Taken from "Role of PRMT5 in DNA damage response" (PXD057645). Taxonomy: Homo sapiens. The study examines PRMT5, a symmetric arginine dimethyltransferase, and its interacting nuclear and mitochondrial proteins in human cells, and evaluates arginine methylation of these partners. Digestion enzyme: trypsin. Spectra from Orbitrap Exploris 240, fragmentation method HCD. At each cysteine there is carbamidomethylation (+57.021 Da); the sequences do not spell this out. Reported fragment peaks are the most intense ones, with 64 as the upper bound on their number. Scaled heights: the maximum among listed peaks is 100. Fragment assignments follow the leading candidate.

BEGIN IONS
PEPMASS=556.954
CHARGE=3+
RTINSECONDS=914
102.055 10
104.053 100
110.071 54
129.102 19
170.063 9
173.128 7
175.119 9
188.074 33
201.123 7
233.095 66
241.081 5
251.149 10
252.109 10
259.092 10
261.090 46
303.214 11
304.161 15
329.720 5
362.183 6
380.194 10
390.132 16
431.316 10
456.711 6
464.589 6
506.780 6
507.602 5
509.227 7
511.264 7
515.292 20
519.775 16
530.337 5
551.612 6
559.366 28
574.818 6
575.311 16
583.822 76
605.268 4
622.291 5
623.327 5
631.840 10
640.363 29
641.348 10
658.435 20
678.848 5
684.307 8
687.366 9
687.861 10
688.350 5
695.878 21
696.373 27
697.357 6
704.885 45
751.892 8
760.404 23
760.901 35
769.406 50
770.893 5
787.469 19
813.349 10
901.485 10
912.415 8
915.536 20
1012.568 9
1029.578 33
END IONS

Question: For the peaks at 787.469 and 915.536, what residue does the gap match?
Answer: Between the peaks lies a gap of 128.067, matching glutamine (Q), for which the residue mass is 128.059.

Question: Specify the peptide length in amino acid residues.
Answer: Number of residues: 13.

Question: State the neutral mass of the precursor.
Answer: The m/z less the proton mass (1.00728), all multiplied by 3, is 1667.840 Da.

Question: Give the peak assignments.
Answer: 303.214 is y2 +RK; 559.366 is y4 +QK; 658.435 is y5 +V; 329.720 is y5++; 787.469 is y6 +E; 915.536 is y7 +Q; 1029.578 is y8 +N; 515.292 is y8++; 583.822 is y9++ +H; 640.363 is y10++ +L; 704.885 is y11++ +E; 769.406 is y12++ +E; 261.090 is b2 +ME; 390.132 is b3 +E; 129.102 is y1-H2O; 506.780 is y8-NH3++; 574.818 is y9-H2O++; 575.311 is y9-NH3++; 695.878 is y11-H2O++; 696.373 is y11-NH3++; 760.404 is y12-H2O++; 233.095 is a2; 241.081 is internal EE-H2O; 251.149 is internal LH; 252.109 is internal HN; 259.092 is internal EE; 362.183 is internal ELH-H2O; 380.194 is internal ELH; 102.055 is Imm-E; 104.053 is Imm-M; 110.071 is Imm-H; 760.901 is y12-H2O++ isotope

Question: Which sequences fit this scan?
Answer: MEELHNQEVQKRK
Posterior probability: 0.99